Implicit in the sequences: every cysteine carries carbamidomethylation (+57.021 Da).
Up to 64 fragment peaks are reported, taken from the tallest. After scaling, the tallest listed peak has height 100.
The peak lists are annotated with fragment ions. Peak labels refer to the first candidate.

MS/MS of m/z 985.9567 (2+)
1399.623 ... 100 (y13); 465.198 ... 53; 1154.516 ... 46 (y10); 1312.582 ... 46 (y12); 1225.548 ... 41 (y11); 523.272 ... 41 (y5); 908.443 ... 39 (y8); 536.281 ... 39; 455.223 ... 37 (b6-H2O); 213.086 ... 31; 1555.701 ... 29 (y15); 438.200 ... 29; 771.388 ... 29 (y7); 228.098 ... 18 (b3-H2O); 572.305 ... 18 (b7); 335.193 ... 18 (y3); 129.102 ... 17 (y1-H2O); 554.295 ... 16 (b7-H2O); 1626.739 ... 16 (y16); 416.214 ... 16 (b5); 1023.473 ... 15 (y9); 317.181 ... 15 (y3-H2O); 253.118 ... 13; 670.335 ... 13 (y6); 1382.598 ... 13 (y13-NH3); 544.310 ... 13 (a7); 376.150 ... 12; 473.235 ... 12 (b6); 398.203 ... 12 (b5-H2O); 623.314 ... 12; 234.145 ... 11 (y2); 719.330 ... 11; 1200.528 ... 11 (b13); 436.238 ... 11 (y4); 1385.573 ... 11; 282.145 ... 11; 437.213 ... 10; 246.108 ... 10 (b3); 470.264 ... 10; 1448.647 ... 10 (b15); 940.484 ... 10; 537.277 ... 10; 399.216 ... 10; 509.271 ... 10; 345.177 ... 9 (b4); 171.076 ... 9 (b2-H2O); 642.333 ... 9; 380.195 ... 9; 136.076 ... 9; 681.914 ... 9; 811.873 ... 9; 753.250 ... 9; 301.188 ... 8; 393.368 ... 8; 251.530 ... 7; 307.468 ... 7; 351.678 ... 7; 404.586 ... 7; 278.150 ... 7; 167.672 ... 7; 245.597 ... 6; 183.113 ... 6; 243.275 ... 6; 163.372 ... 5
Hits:
1. STGVAGVSSAMDHTFSTTSK, confident
Chemical formula: C81H131N23O32S; Calculated mass: 1969.9051 Da; Error: -3.2 ppm; Share of listed intensity explained: 62%; Bond coverage: 16 of 19; Protein match: Reticulon-1 (RTN1, Q16799); Residues: 79-98; Protein's organism: Homo sapiens; Residues whose order the peaks leave open: S1-G3, S19-K20

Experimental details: The analysed material came from Homo sapiens. Ion dissociation was performed by HCD.